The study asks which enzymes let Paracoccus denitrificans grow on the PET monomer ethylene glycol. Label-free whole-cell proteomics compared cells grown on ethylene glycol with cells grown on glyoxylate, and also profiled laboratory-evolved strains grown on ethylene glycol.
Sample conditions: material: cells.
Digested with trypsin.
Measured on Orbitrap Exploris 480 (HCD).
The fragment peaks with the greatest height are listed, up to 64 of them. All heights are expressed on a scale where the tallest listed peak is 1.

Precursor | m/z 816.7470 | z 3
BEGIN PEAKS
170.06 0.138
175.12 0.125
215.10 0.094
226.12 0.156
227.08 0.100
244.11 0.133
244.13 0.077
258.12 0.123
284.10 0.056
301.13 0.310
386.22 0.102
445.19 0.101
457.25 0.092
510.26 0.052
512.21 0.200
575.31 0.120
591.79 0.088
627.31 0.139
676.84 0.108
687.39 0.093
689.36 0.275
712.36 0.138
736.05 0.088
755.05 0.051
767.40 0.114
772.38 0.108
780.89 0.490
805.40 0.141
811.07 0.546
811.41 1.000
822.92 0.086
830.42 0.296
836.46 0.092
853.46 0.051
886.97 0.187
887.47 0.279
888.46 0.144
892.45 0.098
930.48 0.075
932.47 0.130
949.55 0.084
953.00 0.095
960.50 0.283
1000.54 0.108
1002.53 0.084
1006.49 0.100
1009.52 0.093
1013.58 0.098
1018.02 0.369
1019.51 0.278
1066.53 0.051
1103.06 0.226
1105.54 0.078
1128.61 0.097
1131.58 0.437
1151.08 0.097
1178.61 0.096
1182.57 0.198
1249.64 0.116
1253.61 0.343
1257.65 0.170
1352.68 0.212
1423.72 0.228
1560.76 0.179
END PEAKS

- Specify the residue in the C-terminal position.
  Residue: arginine (R).

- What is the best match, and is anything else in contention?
  WGGLDFLVHAVAYSDKNELTGR
Certainty: firm, 99%

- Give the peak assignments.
  175.12 = y(1), 244.11 = b(2), 244.13 = int DK, 301.13 = b(3), 510.26 = y(9)++, 575.31 = y(5), 591.79 = y(10)++, 627.31 = y(11)++, 676.84 = y(12)++, 689.36 = y(6), 712.36 = y(13)++, 772.38 = y(14)-NH3++, 780.89 = y(14)++, 811.07 = prec-NH3+++, 811.41 = prec-NH3+++ M+1, 830.42 = y(15)++, 886.97 = y(16)++, 887.47 = y(16)++ M+1, 888.46 = b(8), 960.50 = y(17)++, 1018.02 = y(18)++, 1019.51 = y(9), 1103.06 = y(20)++, 1131.58 = y(21)++, 1182.57 = y(10), 1253.61 = y(11), 1352.68 = y(12), 1423.72 = y(13)

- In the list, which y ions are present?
  y1, y5, y6, y9, y10, y11, y12, y13, y14, y15, y16, y17, y18, y20 and y21.

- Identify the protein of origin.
  Enoyl-[acyl-carrier-protein] reductase [NADH] (Pden_1651, A1B2K4), residues 83 to 104.